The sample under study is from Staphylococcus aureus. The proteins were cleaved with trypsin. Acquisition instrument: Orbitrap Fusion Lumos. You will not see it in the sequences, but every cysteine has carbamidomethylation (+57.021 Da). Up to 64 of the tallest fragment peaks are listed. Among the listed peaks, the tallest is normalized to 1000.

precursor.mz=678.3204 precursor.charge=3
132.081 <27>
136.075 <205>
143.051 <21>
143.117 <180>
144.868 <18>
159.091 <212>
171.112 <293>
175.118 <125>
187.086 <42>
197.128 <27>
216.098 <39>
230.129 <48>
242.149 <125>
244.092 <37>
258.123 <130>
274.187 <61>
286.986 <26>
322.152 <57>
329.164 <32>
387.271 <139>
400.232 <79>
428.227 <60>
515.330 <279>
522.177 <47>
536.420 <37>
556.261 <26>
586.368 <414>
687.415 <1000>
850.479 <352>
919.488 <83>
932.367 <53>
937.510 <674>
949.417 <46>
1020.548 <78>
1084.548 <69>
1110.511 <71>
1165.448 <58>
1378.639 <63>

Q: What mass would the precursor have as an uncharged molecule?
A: A neutral mass of 2031.939 Da follows from (m/z − 1.00728) × 3.

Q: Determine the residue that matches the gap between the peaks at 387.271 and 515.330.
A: The spacing comes out at 128.059. That corresponds to glutamine (Q), residue mass 128.059.

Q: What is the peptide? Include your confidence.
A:
* VAAWYDNEM[Oxidation]SYTAQLVR (prob. 99%)

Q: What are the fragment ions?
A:
175.118: y1
274.187: y2
387.271: y3
515.330: y4
586.368: y5
687.415: y6
850.479: y7
937.510: y8
1084.548: y9
171.112: b2
242.149: b3
428.227: b4
1020.548: y9-CH4SO
143.117: a2
400.232: a4
216.098: NE-CO internal
230.129: AW-CO internal
244.092: NE internal
258.123: AW internal
136.075: imm(Y)
159.091: imm(W)

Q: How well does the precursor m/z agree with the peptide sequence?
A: With a calculated m/z of 678.3193, the error comes to +1.6 ppm.